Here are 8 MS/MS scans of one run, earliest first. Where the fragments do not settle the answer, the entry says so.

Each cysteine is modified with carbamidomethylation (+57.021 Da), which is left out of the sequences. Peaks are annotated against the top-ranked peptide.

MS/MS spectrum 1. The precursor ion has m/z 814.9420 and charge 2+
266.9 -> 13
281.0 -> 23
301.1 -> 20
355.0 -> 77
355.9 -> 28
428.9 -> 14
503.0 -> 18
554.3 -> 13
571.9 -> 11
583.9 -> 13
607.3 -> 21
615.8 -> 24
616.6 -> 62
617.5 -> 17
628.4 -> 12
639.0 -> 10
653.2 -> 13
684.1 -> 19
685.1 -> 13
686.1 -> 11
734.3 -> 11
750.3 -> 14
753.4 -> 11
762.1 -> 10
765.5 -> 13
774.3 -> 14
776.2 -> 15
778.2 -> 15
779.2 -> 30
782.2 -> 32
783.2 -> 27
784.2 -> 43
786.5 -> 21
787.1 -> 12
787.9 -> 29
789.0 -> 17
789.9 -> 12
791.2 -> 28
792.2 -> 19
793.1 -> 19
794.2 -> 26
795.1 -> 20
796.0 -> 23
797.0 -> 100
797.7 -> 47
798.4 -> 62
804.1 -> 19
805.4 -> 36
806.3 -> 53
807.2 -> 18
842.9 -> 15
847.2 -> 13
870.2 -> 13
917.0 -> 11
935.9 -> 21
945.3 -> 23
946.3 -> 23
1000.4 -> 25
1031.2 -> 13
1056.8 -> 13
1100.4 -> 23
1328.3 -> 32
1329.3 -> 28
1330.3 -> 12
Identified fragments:
y(3): 301.1
y(4): 428.9
y(7): 684.1
y(8): 847.2
b(5): 554.3
b(6): 653.2
b(7): 782.2
b(8): 945.3
b(12): 1328.3
b(12) 13C: 1329.3
Top hit: RGNLIVEYPGTQPGK (90%)
Molecular formula: C72H117N21O22
Precursor error: +0.8 ppm
Explained intensity: 14%

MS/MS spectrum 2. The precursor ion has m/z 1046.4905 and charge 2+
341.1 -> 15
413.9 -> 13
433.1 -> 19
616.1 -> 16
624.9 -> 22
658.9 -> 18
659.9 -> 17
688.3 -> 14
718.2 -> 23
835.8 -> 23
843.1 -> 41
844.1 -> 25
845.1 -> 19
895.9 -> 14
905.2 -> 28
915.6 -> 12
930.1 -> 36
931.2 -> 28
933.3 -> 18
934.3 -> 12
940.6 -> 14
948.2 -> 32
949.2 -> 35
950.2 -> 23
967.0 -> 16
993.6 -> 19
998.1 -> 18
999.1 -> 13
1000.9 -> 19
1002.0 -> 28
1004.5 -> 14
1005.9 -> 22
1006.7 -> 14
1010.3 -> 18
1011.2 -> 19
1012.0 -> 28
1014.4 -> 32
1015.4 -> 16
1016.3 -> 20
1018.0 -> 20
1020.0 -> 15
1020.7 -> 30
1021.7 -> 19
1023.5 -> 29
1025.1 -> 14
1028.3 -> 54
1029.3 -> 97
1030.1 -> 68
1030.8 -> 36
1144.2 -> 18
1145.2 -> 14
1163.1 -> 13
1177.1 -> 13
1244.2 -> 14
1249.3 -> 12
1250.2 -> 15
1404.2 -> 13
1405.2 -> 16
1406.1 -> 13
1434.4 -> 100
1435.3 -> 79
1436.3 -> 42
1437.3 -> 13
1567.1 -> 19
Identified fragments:
y(3): 341.1
y(7): 843.1
y(8): 930.1
y(12): 1244.2
y(13): 1404.2
b(6): 688.3
b(8): 905.2
b(12): 1249.3
y(7) 13C: 844.1
Top hit: SPVLQYCGGSLSPEM[Oxidation]EPPK (85%)
Molecular formula: C90H142N22O31S2
Precursor error: +0.6 ppm
Explained intensity: 13%

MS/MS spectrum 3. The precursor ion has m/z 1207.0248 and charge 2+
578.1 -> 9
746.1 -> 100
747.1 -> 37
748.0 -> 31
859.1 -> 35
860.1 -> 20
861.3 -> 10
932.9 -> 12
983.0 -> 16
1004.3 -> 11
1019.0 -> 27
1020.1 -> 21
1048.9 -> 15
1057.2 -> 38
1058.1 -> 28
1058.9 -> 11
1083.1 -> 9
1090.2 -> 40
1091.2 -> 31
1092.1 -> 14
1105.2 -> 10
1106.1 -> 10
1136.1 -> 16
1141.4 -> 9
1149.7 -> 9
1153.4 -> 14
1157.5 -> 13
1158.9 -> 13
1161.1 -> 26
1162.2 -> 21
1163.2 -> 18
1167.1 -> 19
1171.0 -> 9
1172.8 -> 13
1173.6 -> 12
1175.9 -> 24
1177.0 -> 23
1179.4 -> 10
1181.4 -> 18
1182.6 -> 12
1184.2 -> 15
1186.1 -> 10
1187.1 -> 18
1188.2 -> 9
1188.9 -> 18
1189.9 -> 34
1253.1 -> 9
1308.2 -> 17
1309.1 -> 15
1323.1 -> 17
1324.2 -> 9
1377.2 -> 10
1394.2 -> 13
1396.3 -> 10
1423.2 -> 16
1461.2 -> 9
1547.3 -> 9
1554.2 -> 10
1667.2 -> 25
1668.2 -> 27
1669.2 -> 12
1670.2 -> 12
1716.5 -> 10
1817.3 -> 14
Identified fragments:
y(4): 578.1
y(6): 746.1
y(7): 859.1
y(8): 1019.0
y(9): 1090.2
y(10): 1161.1
y(11): 1308.2
y(12): 1423.2
y(18)(2+): 1057.2
b(10): 1105.2
b(12): 1323.1
b(13): 1394.2
b(14): 1554.2
y(6) 13C: 747.1
y(7) 13C: 860.1
y(8) 13C: 1020.1
y(9) 13C: 1091.2
y(10) 13C: 1162.2
y(11) 13C: 1309.1
b(12) 13C: 1324.2
Top hit: LGEPAETYEDFAACLPANECR (99%)
Molecular formula: C102H153N27O37S2
Precursor error: -0.5 ppm
Explained intensity: 44%

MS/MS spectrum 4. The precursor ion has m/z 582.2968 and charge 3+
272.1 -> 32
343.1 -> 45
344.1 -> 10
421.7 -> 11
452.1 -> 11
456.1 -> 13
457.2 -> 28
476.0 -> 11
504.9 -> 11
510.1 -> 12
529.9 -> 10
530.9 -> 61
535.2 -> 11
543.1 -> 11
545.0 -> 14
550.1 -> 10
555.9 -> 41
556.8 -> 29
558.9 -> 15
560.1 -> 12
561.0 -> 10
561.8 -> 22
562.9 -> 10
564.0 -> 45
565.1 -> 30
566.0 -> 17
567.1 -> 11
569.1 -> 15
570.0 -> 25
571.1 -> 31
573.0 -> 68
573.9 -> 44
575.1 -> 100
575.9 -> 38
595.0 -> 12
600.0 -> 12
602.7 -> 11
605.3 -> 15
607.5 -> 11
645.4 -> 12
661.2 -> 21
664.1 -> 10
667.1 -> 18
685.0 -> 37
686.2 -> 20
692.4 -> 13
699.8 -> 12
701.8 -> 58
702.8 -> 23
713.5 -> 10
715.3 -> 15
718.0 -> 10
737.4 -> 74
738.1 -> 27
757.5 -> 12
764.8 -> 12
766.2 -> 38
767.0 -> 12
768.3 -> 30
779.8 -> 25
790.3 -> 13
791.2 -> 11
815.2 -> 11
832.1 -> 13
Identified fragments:
y(2): 272.1
y(3): 343.1
y(4): 456.1
y(7)(2+): 421.7
y(8)(2+): 457.2
y(9)(2+): 530.9
b(8)(2+): 452.1
b(11)(2+): 645.4
b(12)(2+): 701.8
b(13)(2+): 737.4
Top hit: IEEALEFAQEELAPR (50%); LEEALEFAQEELAPR (50%)

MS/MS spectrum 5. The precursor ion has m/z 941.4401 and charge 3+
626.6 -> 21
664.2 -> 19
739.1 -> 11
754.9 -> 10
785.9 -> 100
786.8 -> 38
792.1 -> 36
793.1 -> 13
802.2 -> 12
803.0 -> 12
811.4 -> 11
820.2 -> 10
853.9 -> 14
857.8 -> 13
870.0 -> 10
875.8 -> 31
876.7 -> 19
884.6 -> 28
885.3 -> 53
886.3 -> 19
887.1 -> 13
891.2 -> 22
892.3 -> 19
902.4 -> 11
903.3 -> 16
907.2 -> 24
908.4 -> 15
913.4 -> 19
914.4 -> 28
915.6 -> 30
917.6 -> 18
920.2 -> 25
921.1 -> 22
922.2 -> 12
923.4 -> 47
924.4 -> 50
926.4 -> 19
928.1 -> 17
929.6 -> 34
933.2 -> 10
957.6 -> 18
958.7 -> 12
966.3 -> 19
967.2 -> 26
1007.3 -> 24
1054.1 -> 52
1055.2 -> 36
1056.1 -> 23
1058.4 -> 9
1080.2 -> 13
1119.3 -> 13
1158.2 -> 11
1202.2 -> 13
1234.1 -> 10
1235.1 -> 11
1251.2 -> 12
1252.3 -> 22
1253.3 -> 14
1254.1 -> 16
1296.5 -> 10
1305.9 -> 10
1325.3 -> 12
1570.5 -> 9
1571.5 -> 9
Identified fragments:
y(6): 792.1
y(7): 891.2
y(13): 1570.5
y(13)(2+): 785.9
b(7): 907.2
b(10): 1252.3
b(10)(2+): 626.6
b(12)(2+): 739.1
b(14)(2+): 811.4
b(16)(2+): 966.3
b(18)(2+): 1080.2
b(21)(2+): 1251.2
b(14)-H2O(2+): 802.2
y(5) or y(11)-H2O(2+): 664.2
b(15)-H2O(2+) or y(15)-H2O(2+): 875.8
b(15)(2+) or y(15)(2+): 884.6
y(8) or b(8): 1054.1
y(6) 13C: 793.1
b(7) 13C: 908.4
b(10) 13C: 1253.3
y(13) 13C: 1571.5
Top hit: FSQM[Oxidation]FHLM[Oxidation]PTPQGSFYVQNDIFR (90%)
Molecular formula: C129H184N32O36S2
Precursor error: -0.3 ppm
Explained intensity: 37%

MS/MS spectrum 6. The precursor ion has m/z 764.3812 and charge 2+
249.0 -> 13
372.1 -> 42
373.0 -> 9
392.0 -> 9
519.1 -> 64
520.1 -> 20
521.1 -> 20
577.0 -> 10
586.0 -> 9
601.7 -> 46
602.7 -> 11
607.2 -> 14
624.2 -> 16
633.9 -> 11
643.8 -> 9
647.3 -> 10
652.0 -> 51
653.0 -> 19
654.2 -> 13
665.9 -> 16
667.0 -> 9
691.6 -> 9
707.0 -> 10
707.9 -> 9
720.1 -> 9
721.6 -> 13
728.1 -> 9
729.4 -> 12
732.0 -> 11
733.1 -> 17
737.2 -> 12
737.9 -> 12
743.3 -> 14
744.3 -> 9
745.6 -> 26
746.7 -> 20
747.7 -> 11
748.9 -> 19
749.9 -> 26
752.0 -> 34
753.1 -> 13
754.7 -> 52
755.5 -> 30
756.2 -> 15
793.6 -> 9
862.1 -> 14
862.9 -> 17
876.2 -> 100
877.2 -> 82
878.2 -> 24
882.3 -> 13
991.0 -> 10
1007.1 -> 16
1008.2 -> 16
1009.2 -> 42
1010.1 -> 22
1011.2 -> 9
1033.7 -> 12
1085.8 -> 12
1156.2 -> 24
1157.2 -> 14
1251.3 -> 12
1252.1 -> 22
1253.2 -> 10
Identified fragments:
y(3): 372.1
y(4): 519.1
y(7): 876.2
y(8): 1007.1
y(10): 1251.3
b(3): 392.0
b(4): 521.1
b(5): 652.0
b(6): 748.9
b(7): 862.1
b(8): 1009.2
b(9): 1156.2
b(5)-H2O: 633.9
a(2): 249.0
y(3) 13C: 373.0
y(4) 13C: 520.1
b(5) 13C: 653.0
b(8) 13C: 1010.1
b(9) 13C: 1157.2
Top hit: LYDEMPLFFPQK (99%)
Molecular formula: C74H106N14O19S
Precursor error: -0.1 ppm
Explained intensity: 40%

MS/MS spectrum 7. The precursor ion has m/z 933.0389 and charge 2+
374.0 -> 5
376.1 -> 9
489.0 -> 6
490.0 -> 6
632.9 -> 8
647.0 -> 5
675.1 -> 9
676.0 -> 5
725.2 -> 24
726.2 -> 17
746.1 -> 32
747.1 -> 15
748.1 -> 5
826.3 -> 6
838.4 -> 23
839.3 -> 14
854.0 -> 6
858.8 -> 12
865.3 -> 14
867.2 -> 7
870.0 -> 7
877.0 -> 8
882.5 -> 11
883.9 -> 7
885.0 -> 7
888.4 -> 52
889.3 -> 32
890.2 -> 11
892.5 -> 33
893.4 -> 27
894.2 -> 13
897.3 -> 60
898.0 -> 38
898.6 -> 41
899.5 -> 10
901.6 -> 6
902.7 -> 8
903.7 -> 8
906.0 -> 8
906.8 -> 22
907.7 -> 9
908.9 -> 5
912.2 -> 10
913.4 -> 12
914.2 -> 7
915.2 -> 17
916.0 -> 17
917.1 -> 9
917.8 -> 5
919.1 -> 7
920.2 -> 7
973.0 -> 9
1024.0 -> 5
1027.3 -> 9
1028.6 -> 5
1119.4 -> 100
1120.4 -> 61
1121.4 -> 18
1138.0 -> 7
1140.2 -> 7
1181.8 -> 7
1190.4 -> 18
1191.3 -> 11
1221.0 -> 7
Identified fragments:
y(6): 725.2
y(7): 838.4
y(10): 1119.4
b(3): 374.0
b(4): 489.0
b(5): 675.1
b(6): 746.1
b(8): 914.2
b(9): 1027.3
a(5): 647.0
b(5) 13C: 676.0
b(6) 13C: 747.1
y(7) 13C: 839.3
y(10) 13C: 1120.4
Top hit: LPYDWAPAILPVQILR (90%)
Molecular formula: C91H141N21O21
Precursor error: +1.2 ppm
Explained intensity: 31%

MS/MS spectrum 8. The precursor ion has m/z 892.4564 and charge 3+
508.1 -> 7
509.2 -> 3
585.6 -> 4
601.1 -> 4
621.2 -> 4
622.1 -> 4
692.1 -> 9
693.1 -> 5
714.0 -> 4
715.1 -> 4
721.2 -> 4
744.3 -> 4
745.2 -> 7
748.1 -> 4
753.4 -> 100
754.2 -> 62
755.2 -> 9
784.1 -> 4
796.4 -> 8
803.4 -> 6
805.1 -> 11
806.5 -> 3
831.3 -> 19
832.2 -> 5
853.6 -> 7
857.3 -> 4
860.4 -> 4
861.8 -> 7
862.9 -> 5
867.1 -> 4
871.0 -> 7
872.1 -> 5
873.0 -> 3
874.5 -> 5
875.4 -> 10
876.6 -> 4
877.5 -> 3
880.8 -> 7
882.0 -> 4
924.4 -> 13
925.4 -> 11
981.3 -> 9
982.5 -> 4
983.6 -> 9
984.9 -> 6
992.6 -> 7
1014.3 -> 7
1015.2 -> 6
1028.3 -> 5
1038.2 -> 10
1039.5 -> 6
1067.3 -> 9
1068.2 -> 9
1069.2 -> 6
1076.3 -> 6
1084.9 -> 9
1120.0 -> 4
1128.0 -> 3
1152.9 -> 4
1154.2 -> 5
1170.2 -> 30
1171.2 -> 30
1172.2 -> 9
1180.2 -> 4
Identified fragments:
y(4): 508.1
y(5): 621.2
y(6): 692.1
y(9): 1067.3
y(13)(2+): 753.4
y(15)(2+): 831.3
y(16)(2+): 924.4
y(17)(2+): 981.3
y(18)(2+): 1038.2
b(5): 601.1
b(8): 1014.3
b(10): 1170.2
b(19)(2+): 1084.9
b(14)(2+) or y(7): 805.1
b(17)-H2O(2+) or b(17)-NH3(2+): 983.6
y(4) 13C: 509.2
y(6) 13C: 693.1
Top hit: DKEDILNWGVPNNIDM[Oxidation]IALSFVR (99%)
Molecular formula: C119H187N31O37S
Precursor error: +1.8 ppm
Explained intensity: 43%

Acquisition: Untargeted LC-MS runs of samples labelled Opuntia (prickly pear cactus), in two groups coded E and EndoR that were acquired on different occasions. The enzyme used for digestion was trypsin. Peptide fragmentation: CID. Fragment tolerance: 0.5 m/z.